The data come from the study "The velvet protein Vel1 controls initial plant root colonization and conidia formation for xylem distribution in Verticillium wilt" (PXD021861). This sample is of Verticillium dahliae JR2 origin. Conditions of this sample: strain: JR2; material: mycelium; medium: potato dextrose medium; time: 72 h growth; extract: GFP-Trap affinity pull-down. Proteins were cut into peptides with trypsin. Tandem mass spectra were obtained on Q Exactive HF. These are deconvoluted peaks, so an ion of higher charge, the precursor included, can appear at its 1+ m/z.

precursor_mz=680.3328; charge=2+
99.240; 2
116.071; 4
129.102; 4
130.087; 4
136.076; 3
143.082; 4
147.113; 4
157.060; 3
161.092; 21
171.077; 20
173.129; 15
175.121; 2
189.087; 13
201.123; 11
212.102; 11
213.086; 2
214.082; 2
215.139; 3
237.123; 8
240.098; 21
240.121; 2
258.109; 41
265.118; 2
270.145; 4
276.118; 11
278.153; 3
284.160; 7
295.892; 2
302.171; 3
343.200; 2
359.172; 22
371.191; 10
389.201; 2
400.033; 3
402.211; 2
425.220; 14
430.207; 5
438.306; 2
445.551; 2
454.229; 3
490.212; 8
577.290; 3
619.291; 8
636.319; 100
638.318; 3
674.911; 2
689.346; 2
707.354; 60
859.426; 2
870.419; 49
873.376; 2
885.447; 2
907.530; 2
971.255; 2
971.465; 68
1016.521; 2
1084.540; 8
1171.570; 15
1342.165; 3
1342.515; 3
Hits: {"TSSLTYAPNFMK": "99%"}
PTMs: none
Calculated mass: 1358.6540 Da
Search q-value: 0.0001
Labelled peaks: y1-H2O+ = 129.102; y1-NH3+ = 130.087; imm(Y) = 136.076; y1+ = 147.113; a2+ = 161.092; b2-H2O+ = 171.077; int(SL-CO) = 173.129; b2+ = 189.087; int(SL) = 201.123; int(PN) = 212.102; int(LT) = 215.139; int(TY-CO) = 237.123; b3-H2O+ = 258.109; int(TY) = 265.118; b3+ = 276.118; y2+ = 278.153; int(SLT-H2O) = 284.160; int(SLT) = 302.171; int(PNF) = 359.172; b4-H2O+ = 371.191; b4+ = 389.201; y3+ = 425.220; int(APNF) = 430.207; int(PNFM) = 490.212; y10-H2O++ = 577.290; y5-NH3+ = 619.291; y5+ = 636.319; y6+ = 707.354; y7+ = 870.419; y8+ = 971.465; y9+ = 1084.540; y10+ = 1171.570